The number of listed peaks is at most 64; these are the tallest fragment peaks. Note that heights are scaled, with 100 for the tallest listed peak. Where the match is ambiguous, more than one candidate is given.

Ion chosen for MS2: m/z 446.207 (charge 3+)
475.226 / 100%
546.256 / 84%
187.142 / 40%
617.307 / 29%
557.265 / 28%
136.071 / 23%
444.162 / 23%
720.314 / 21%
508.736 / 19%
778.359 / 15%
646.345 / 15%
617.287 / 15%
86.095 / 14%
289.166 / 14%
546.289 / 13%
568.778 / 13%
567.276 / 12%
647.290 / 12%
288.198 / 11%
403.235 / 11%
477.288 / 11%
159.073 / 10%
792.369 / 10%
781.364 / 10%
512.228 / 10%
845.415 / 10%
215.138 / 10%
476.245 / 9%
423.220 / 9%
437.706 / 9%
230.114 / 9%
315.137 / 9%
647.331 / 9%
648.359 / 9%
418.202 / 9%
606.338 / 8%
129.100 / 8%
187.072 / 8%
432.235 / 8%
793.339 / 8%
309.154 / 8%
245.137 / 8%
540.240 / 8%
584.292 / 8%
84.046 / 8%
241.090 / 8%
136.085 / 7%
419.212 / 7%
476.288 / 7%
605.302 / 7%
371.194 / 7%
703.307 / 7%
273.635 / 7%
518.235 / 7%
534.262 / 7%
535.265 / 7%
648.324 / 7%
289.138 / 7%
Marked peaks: y_2 +NR (289.17), y_3 +E (418.20), y_4 +G (475.23), y_5 +A (546.26), y_5^2 (273.64), y_6 +A (617.31), y_6^2 (309.15), b_2 +DA (187.07), b_5 +QEL (557.27), b_6 +Y (720.31), b_5-NH3 (540.24), b_6-NH3 (703.31), a_2 (159.07), int QEL (371.19), imm. E-H2O (84.05), imm. L/I (86.10)
Proposed peptide: DAQELYAAGENR - secure
Formula: C55H85N17O22
Bonds covered: 7 of 11
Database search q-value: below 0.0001
Protein: Annexin A11 (ANXA11, P50995)
Residues: 360-371
Protein's organism: Homo sapiens
Neutral mass: 1335.599 Da

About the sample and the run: The sample comes from Homo sapiens. Proteins were subjected to digestion with trypsin. For these measurements the instrument was TripleTOF 5600.